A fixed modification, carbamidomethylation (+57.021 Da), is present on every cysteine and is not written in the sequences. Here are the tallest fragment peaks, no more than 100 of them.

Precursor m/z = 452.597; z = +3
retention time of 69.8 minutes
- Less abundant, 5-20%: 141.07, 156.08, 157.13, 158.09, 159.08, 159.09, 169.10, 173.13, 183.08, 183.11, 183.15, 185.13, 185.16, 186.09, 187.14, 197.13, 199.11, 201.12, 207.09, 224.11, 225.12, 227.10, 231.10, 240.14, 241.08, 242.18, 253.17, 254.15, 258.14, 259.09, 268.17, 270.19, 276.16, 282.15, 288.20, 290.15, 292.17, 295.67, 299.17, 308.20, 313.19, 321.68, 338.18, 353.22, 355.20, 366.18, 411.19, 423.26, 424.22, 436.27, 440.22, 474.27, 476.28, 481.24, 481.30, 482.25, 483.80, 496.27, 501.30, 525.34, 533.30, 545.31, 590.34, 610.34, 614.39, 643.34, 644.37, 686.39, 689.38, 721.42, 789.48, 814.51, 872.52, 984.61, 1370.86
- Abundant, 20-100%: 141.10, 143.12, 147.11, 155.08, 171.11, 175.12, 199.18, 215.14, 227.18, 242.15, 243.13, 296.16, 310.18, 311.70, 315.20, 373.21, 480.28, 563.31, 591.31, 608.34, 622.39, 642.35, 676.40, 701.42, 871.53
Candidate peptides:
1) LEELGISLKPEK - 99%
Modified residues: none; Molecular formula: C61H106N14O20; Taxon: Cupriavidus metallidurans; Observed mass: 1354.769 Da; Order not fixed by the main ion series: L1-E2
Ions assigned:
  147.11 y1
  215.14 a2
  225.12 b2-H2O
  242.15 y4-H2O^2
  243.13 b2
  258.14 y2-H2O
  276.16 y2
  355.20 y3-H2O
  373.21 y3
  436.27 y8^2
  483.80 y9-H2O^2
  501.30 y4
  614.39 y5
  701.42 y6
  814.51 y7
  871.53 y8
  984.61 y9

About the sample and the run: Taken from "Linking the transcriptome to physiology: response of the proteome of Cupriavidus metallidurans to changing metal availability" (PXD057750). The biological material was derived from Cupriavidus metallidurans CH34. The sample: medium: Tris-buffered mineral salt medium with sodium gluconate. The protease here was trypsin. Measured on Orbitrap Exploris 480 (HCD).